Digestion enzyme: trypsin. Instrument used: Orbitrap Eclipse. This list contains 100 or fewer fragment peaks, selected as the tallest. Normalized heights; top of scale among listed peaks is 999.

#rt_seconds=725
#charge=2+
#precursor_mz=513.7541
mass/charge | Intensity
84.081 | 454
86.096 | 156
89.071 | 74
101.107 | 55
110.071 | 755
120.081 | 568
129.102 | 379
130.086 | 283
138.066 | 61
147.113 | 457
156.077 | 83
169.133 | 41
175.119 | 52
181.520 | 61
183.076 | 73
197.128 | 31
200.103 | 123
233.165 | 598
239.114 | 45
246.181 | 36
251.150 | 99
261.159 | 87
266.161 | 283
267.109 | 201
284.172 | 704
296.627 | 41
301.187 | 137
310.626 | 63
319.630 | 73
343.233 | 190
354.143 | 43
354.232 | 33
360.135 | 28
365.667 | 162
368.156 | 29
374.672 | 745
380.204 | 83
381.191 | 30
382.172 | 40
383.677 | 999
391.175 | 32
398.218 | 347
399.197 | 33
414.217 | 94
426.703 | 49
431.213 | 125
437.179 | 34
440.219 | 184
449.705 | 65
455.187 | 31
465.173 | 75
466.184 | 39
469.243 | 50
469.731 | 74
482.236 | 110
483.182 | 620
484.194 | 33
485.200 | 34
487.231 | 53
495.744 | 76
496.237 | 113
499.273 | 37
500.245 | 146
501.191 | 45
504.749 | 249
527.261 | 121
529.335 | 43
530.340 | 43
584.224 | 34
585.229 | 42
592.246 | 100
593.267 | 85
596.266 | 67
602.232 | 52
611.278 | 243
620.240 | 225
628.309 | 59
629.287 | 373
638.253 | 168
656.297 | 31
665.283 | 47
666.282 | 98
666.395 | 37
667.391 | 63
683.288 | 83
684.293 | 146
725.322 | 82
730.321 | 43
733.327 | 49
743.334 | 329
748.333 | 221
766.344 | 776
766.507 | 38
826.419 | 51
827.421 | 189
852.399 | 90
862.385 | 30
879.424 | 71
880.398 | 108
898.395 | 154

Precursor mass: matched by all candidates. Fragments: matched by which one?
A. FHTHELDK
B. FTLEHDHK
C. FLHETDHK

Option C.

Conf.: 99%
What each peak is: 147.11 -> y1; 284.17 -> y2; 399.20 -> y3; 500.25 -> y4; 629.29 -> y5; 766.34 -> y6; 383.68 -> y6^2+; 879.42 -> y7; 440.22 -> y7^2+; 261.16 -> b2; 398.22 -> b3; 527.26 -> b4; 628.31 -> b5; 743.33 -> b6; 880.40 -> b7; 129.10 -> y1-H2O; 130.09 -> y1-NH3; 266.16 -> y2-H2O; 381.19 -> y3-H2O; 382.17 -> y3-NH3; 482.24 -> y4-H2O; 611.28 -> y5-H2O; 748.33 -> y6-H2O; 374.67 -> y6-H2O^2+; 431.21 -> y7-H2O^2+; 380.20 -> b3-H2O; 725.32 -> b6-H2O; 862.39 -> b7-H2O; 233.17 -> a2; 852.40 -> a7; 504.75 -> parent-H2O^2+; 239.11 -> internal HE-CO; 251.15 -> internal LH; 267.11 -> internal HE; 354.14 -> internal TDH; 368.16 -> internal HET; 483.18 -> internal HETD; 84.08 -> Imm-K-NH3; 86.10 -> Imm-L/I; 101.11 -> Imm-K; 110.07 -> Imm-H; 120.08 -> Imm-F